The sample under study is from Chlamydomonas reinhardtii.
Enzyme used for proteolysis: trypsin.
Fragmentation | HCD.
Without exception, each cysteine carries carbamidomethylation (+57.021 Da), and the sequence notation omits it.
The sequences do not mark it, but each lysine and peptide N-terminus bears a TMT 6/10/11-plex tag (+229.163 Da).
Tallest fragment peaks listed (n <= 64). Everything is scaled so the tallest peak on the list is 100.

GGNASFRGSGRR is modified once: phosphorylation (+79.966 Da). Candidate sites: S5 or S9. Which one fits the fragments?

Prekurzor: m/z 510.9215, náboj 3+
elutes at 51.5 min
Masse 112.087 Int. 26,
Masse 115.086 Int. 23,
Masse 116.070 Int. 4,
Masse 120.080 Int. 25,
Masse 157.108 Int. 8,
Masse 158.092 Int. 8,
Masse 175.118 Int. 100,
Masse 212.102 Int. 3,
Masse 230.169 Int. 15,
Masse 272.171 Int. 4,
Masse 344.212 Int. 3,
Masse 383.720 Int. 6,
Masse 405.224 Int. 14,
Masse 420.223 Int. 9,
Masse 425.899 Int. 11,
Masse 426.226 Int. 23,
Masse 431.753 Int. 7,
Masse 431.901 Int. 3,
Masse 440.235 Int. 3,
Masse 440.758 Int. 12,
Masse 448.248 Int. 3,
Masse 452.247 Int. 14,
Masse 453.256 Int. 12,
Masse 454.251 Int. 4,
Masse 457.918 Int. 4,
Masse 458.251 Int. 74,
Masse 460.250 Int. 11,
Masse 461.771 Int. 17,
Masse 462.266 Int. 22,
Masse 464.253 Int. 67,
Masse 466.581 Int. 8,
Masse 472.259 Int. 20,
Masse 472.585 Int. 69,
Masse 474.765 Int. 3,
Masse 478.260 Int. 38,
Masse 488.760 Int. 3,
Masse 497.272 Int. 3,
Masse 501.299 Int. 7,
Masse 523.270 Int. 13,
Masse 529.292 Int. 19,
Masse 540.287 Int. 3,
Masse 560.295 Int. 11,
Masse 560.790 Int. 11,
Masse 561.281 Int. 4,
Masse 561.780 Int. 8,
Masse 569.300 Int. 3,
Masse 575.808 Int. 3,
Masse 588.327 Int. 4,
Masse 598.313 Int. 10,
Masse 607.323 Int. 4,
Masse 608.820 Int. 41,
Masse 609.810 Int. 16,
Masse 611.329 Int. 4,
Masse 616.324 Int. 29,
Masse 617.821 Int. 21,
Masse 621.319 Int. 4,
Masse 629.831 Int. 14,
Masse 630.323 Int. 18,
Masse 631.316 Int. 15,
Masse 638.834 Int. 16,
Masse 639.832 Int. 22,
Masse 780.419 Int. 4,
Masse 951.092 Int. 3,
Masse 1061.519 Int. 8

The modification is located at S9, i.e. GGNASFRGS[+79.9663]GRR. For b7++ at 460.250, b8++ at 488.760 and b5 at 616.324, S9 gives a match and placement on S5 gives none.

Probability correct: 0.99
Labelled peaks: y1 175.118; b3 458.251; precursor-H3PO4+++ 478.260; b5 616.324; R-NH3 immonium 112.087; F immonium 120.080; b4 529.292; cleaved tag 230.169; b11-H3PO4++ 629.831; b9-H3PO4++ 523.270; b7++ 460.250; b5-H2O 598.313; y1-H2O 157.108; y1-NH3 158.092; a4 501.299; a5 588.327; b8++ 488.760; b2 344.212